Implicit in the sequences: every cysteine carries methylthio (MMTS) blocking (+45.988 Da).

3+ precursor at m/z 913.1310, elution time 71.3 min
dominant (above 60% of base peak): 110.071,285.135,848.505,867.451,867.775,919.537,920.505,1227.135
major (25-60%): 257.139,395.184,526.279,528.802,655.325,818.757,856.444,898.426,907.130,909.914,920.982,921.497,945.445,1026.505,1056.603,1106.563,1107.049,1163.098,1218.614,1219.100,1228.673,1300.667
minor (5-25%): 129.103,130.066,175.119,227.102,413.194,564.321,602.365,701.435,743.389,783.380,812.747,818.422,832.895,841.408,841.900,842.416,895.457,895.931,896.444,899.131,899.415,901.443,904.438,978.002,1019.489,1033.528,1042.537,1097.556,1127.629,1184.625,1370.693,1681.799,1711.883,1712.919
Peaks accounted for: 175.119 y1 +R, 602.365 y5, 701.435 y6 +V, 848.505 y7 +F, 919.537 y8 +A, 1056.603 y9 +H, 528.802 y9++, 1127.629 y10 +A, 564.321 y10++, 1228.673 y11 +T, 743.389 y13++ +EQ, 1711.883 y15 +PE, 856.444 y15++, 920.505 y16++ +K, 978.002 y17++ +D, 1106.563 y19++ +EQ, 1163.098 y20++ +L, 1227.135 y21++ +Q, 818.422 y21+++, 1300.667 y22++ +F, 285.135 b2 +HF, 413.194 b3 +Q, 526.279 b4 +L, 655.325 b5 +E, 783.380 b6 +Q, 1026.505 b8 +DK, 1681.799 b14, 841.408 b14++, 909.914 b15++ +H, 945.445 b16++ +A, 1033.528 y18-NH3++, 1097.556 y19-H2O++, 1218.614 y21-NH3++, 395.184 b3-H2O, 832.895 b14-NH3++, 257.139 a2, 907.130 precursor-H2O+++, 227.102 internal-PE, 110.071 imm. H, 818.757 y21+++ iso1
Hits:
#1 HFQLEQDKPEEQTAHAFVNVLTR, 99%
Mods: none
Elemental formula: C121H185N35O38
Monoisotopic mass: 2736.3620 Da
Mass error: +3.4 ppm
Share of listed intensity explained: 69%
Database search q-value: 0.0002
Species: Rattus norvegicus

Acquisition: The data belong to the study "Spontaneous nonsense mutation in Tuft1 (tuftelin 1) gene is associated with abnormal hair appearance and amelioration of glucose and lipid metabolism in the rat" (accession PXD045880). Material from Rattus norvegicus was analysed. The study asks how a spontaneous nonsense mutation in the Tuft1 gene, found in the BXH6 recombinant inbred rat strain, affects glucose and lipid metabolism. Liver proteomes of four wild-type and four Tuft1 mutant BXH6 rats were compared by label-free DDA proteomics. Sample conditions: strain: BXH6 recombinant inbred; material: liver; genotype: wild type. Proteins were subjected to digestion with trypsin. Tandem mass spectra were obtained on Orbitrap Exploris 480 by means of HCD fragmentation.